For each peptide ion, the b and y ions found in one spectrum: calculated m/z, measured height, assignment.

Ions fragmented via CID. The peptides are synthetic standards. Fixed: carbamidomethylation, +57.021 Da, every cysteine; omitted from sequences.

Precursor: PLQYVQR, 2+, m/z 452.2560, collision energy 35
175.119 3 y(1)
211.144 21 b(2)
303.178 7 y(2)
339.203 26 b(3)
347.188 2 y(5)^2+
402.246 10 y(3)
403.730 4 y(6)^2+
502.266 5 b(4)
565.309 46 y(4)
601.334 3 b(5)
693.368 100 y(5)
729.393 4 b(6)
806.452 13 y(6)

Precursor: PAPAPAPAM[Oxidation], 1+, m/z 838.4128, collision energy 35
266.150 2 b(3)
334.143 32 y(3)
337.187 14 b(4)
405.180 1 y(4)
434.240 2 b(5)
502.233 66 y(5)
505.277 33 b(6)
573.270 3 y(6)
602.330 2 b(7)
670.323 100 y(7)
673.367 19 b(8)
741.360 4 y(8)

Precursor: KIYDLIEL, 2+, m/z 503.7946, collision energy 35
242.186 2 b(2)
261.145 28 y(2)
373.726 6 b(6)^2+
374.229 17 y(3)
405.250 7 b(3)
438.247 47 b(7)^2+
487.313 4 y(4)
520.277 3 b(4)
602.340 4 y(5)
633.361 24 b(5)
746.445 100 b(6)
765.403 3 y(6)
875.487 89 b(7)

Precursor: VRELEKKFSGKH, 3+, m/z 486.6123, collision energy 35
156.077 9 y(1)
352.198 2 y(6)^2+
416.245 9 y(7)^2+
442.272 5 b(7)^2+
480.767 4 y(8)^2+
515.806 3 b(8)^2+
559.322 2 b(9)^2+
575.294 4 y(5)
587.833 2 b(10)^2+
627.346 9 b(5)
651.880 100 b(11)^2+
703.389 2 y(6)
755.441 4 b(6)

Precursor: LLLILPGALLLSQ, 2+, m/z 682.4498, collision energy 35
227.175 10 b(2)
340.259 28 b(3)
347.193 8 y(3)
453.344 35 b(4)
460.277 7 y(4)
566.428 7 b(5)
573.361 18 y(5)
644.398 5 y(6)
791.539 18 b(8)
798.472 3 y(8)
904.623 12 b(9)
911.556 100 y(9)
1017.707 15 b(10)
1024.640 16 y(10)
1137.724 1 y(11)

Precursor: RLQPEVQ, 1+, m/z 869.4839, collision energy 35
270.192 2 b(2)
398.251 13 b(3)
472.240 16 y(4)
495.304 2 b(4)
600.299 3 y(5)
624.346 100 b(5)
723.415 52 b(6)